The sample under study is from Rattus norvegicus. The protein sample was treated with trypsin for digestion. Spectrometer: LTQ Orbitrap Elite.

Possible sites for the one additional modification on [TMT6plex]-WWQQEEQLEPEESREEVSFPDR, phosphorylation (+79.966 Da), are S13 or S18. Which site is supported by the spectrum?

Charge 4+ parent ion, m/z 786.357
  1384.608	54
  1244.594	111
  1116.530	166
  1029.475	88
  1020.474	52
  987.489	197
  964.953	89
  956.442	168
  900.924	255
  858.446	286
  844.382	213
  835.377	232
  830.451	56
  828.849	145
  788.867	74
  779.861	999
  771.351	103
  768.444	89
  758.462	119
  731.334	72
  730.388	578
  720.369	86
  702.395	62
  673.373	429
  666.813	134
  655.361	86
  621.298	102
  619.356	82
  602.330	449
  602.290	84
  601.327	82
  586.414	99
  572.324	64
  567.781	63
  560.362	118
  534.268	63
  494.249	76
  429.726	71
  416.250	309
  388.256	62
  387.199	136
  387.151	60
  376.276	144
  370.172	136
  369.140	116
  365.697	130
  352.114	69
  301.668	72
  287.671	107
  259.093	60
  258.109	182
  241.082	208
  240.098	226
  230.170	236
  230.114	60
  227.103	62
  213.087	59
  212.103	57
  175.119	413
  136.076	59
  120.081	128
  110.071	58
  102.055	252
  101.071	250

Site: S13. Peptide: [TMT6plex]-WWQQEEQLEPEES[Phospho]REEVSFPDR. y9++ at 567.781, y5 at 621.298 and y6 at 720.369 can be explained by S13 but not by S18.

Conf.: 99%
Labelled peaks: 101.071 imm Q; 102.055 imm E; 120.081 imm F; 175.119 y1; 213.087 PD internal; 227.103 EP internal; 230.114 QE-CO internal; 230.170 whole tag; 240.098 QE-H2O internal; 241.082 EE-H2O internal; 258.109 QE internal; 259.093 EE internal; 369.140 QEE-H2O internal; 370.172 y3-NH3; 387.151 QEE internal; 387.199 y3; 388.256 a1; 416.250 b1; 534.268 y4; 567.781 y9++; 602.290 y10-H3PO4++; 602.330 b2; 621.298 y5; 666.813 y11-H3PO4++; 702.395 a3; 720.369 y6; 730.388 b3; 731.334 y12-H3PO4++; 779.861 y13-H3PO4++; 828.849 y13++; 830.451 a4; 844.382 y14-H3PO4++; 858.446 b4; 900.924 y15-H3PO4++; 964.953 y16-H3PO4++; 987.489 b5; 1029.475 y17-H3PO4++; 1116.530 b6; 1244.594 b7